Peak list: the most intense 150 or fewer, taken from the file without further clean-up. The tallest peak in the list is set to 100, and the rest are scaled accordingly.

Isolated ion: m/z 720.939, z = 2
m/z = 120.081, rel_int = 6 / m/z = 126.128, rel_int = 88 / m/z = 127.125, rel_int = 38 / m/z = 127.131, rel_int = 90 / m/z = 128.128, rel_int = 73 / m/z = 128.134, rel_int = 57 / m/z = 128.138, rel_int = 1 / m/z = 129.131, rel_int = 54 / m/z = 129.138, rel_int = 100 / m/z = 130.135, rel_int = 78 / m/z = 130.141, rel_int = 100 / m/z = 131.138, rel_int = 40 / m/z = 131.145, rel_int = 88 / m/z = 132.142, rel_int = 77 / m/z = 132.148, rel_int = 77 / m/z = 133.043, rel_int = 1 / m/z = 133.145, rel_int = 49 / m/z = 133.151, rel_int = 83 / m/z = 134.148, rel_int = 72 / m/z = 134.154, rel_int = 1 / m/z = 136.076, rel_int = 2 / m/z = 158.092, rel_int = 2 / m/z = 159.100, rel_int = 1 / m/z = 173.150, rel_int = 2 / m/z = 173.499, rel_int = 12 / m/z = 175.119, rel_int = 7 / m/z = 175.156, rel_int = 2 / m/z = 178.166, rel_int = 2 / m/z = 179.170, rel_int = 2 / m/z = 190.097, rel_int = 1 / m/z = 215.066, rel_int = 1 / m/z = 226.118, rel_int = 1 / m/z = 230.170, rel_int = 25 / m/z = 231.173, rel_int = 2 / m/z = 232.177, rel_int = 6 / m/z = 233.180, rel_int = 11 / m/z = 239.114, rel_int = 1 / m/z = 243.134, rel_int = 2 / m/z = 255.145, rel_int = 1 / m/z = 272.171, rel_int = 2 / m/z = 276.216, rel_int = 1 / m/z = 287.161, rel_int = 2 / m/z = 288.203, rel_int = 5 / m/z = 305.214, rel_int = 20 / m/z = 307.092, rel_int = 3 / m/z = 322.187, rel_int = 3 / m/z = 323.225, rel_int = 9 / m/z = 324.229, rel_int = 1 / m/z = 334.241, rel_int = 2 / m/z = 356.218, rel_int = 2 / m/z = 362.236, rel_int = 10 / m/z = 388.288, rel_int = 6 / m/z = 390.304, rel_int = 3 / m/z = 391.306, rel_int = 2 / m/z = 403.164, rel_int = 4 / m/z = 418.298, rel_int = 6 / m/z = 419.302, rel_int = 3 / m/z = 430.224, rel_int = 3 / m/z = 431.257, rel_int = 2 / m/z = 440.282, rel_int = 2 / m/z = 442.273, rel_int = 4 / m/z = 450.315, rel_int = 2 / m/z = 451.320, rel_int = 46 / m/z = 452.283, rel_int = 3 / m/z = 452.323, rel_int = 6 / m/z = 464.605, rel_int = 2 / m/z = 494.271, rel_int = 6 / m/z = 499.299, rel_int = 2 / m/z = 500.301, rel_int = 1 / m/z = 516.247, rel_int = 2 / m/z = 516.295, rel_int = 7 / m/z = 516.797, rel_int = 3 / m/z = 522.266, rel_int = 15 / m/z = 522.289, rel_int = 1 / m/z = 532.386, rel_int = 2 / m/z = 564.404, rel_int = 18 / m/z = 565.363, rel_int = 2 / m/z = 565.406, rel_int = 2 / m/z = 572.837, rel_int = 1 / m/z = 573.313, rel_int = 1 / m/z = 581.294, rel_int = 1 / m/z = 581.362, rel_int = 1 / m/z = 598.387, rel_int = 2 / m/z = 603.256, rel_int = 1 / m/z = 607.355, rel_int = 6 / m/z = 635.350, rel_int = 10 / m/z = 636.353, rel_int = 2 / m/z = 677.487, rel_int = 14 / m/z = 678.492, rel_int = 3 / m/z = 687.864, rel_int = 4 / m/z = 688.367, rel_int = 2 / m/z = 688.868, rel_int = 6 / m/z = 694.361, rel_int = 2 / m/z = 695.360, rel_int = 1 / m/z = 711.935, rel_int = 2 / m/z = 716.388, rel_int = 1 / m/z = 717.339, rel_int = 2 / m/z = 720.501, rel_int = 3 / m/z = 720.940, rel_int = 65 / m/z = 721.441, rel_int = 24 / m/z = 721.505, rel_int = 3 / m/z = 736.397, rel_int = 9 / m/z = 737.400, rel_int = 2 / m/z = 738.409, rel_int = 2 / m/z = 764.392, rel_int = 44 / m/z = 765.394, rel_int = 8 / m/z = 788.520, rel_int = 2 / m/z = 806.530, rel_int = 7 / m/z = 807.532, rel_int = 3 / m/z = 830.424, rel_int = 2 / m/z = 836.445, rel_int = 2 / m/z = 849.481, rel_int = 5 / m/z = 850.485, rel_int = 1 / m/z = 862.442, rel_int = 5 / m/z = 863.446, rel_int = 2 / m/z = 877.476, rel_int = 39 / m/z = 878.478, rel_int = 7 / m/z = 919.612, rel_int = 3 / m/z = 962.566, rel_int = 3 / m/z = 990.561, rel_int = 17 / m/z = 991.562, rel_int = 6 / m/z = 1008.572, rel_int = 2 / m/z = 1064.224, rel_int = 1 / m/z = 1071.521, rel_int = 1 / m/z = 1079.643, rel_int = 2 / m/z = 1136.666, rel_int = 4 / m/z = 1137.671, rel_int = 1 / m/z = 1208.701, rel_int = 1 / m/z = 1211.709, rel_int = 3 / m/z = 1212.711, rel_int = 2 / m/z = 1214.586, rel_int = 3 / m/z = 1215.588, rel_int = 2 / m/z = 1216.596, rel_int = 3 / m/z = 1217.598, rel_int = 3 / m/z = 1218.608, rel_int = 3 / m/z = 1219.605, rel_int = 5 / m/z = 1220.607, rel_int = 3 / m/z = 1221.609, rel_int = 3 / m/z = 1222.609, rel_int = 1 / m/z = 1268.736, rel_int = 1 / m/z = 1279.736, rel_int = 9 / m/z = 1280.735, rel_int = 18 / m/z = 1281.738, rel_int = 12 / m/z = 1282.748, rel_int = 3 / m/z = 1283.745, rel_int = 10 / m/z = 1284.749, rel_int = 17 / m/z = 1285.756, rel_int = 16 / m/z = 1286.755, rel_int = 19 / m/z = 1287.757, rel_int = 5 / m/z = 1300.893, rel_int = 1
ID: (tmtpro)-GC(cam)LELIK(tmtpro), probability 99%
PTMs: a TMTpro tag on the N-terminus, carbamidomethylation on C2 and a TMTpro tag on K7
Matched intensity: 81%
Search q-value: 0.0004
Neutral mass: 1439.863 Da
Peak annotations: reporter ion at 126.128; reporter ion at 127.125; reporter ion at 127.131; reporter ion at 128.128; reporter ion at 128.134; reporter ion at 128.138; reporter ion at 129.131; reporter ion at 129.138; reporter ion at 130.135; reporter ion at 130.141; reporter ion at 131.138; reporter ion at 131.145; reporter ion at 132.142; reporter ion at 132.148; imm C(cam) at 133.043; reporter ion at 133.145; reporter ion at 133.151; reporter ion at 134.148; reporter ion at 134.154; LE internal at 243.134; whole tag at 305.214; a1 at 334.241; LEL internal at 356.218; b1 at 362.236; C(cam)LE internal at 403.164; y1 at 451.320; y1 M+1 at 452.323; a2 at 494.271; C(cam)LEL internal at 516.247; b2 at 522.266; y2 at 564.404; y2 M+1 at 565.406; a3 at 607.355; b3 at 635.350; b3 M+1 at 636.353; y3 at 677.487; y3 M+1 at 678.492; prec-H2O++ at 711.935; prec++ at 720.940; prec++ M+1 at 721.441; a4 at 736.397; a4 M+1 at 737.400; a4 M+2 at 738.409; b4 at 764.392; b4 M+1 at 765.394; y4-H2O at 788.520; y4 at 806.530; y4 M+1 at 807.532; a5 at 849.481; a5 M+1 at 850.485; b5 at 877.476; b5 M+1 at 878.478; y5 at 919.612; a6 at 962.566; b6 at 990.561; b6 M+1 at 991.562; y6 at 1079.643

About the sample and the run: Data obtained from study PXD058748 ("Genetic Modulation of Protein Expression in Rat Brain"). Sample organism: Rattus norvegicus. The sample: material: whole brain. Enzyme used for proteolysis: trypsin. Instrument: Orbitrap Fusion (fragmentation by HCD).